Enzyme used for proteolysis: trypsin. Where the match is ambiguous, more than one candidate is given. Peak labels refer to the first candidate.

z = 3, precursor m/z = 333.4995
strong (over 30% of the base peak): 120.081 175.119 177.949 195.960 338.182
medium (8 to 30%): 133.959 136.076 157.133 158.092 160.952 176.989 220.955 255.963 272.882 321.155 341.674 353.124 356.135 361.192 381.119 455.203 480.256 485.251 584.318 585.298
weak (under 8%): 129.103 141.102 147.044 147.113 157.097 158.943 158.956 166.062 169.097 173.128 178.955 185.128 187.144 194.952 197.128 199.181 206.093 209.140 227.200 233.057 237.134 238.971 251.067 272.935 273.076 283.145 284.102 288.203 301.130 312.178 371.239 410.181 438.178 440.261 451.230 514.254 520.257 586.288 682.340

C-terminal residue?
Arginine [R].

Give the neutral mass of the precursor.
In daltons, 997.477, from (m/z − 1.00728) × 3.

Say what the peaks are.
  120.081 Imm-F
  136.076 Imm-Y
  158.092 y_1-NH3
  175.119 y_1
  321.155 y_2-NH3
  338.182 y_2
  361.192 y_5²⁺
  485.251 y_3
  584.318 y_4

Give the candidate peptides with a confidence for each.
- NYHVFYR | 0.99

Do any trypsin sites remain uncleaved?
Zero.

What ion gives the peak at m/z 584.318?
At m/z 584.318: y_4, corresponding to the last 4 residues (VFYR), charge 1+.

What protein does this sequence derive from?
Myosin-VIIa (PTSG_01118, F2U0V3, Salpingoeca rosetta), residues 255 to 261; the same sequence is also encoded elsewhere (other genes: 1).

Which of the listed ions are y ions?
y1, y2, y3, y4 and y5.